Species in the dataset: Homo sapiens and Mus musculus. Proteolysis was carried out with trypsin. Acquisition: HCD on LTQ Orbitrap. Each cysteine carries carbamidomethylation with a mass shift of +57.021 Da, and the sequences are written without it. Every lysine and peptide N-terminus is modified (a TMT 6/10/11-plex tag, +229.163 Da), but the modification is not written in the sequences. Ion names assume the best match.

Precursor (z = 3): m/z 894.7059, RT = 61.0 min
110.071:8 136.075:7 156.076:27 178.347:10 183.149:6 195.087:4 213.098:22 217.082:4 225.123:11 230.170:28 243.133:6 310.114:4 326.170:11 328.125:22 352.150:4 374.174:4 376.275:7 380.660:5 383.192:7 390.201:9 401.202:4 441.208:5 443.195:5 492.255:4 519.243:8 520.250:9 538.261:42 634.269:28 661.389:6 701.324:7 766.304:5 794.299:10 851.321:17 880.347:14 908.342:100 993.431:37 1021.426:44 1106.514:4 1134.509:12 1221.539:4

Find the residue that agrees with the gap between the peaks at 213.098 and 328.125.
The difference is 115.027, which corresponds to aspartate (D), residue mass 115.027.

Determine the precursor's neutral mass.
Taking the proton mass 1.00728 off the m/z and then multiplying by 3 gives 2681.096 Da.

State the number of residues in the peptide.
22 amino acid residues.

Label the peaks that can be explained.
| m/z | ion |
|---|---|
| 110.071 | immonium H |
| 136.075 | immonium Y |
| 156.076 | y1 |
| 195.087 | y2-H2O |
| 213.098 | y2 |
| 217.082 | int SE |
| 230.170 | cleaved tag |
| 310.114 | y3-H2O |
| 326.170 | int PLD |
| 328.125 | y3 |
| 383.192 | int PLDG |
| 390.201 | b1 |
| 441.208 | y4 |
| 519.243 | b2 |
| 520.250 | y5-H2O |
| 538.261 | y5 |
| 634.269 | b3 |
| 701.324 | y6 |
| 766.304 | a4 |
| 794.299 | b4 |
| 851.321 | b5 |
| 880.347 | a6 |
| 908.342 | b6 |
| 993.431 | a7 |
| 1021.426 | b7 |
| 1106.514 | a8 |
| 1134.509 | b8 |
| 1221.539 | b9 |

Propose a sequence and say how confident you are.
CEDCGGLLSEGDNQGCYPLDGH
How sure: 99%
Alternative assignments: none close